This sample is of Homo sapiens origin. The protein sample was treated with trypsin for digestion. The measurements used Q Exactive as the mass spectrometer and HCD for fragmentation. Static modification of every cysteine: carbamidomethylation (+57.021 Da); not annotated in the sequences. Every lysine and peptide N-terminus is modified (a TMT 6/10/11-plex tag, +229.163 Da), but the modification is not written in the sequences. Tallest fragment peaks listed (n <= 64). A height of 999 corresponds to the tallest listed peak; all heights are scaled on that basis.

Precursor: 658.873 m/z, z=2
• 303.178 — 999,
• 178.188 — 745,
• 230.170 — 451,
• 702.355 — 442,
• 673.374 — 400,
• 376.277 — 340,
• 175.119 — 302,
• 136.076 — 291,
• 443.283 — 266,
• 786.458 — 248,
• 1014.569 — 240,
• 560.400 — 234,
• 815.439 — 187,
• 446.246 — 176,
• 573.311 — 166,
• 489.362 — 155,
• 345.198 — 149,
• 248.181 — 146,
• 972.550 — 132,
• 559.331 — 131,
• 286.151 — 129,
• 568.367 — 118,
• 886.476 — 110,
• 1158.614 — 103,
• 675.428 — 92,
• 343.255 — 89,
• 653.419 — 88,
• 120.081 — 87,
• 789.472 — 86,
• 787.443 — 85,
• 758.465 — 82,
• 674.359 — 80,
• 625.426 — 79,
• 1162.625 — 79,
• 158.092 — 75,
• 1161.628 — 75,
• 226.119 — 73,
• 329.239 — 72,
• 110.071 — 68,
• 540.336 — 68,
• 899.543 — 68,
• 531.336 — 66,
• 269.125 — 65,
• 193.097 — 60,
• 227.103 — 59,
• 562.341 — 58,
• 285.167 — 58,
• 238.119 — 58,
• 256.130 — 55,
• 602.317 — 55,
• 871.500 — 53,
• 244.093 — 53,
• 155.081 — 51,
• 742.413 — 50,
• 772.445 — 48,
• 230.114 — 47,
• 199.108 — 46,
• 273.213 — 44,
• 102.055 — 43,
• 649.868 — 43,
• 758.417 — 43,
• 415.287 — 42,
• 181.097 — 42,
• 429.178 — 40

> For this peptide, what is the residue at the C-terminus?
That is arginine (R).

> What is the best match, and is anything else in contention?
DTINLLDQR
Match probability: 99%
Not ruled out: n/a

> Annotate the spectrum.
175.12 = y1 | 303.18 = y2 | 758.42 = y6 | 871.50 = y7 | 972.55 = y8 | 345.20 = b1 | 446.25 = b2 | 559.33 = b3 | 673.37 = b4 | 786.46 = b5 | 899.54 = b6 | 1014.57 = b7 | 158.09 = y1-NH3 | 285.17 = y2-H2O | 286.15 = y2-NH3 | 531.34 = a3 | 758.47 = a5 | 649.87 = parent-H2O++ | 230.17 = tag ion

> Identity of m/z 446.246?
The peak at m/z 446.246 is b2: the first 2 residues (DT), charge 1+.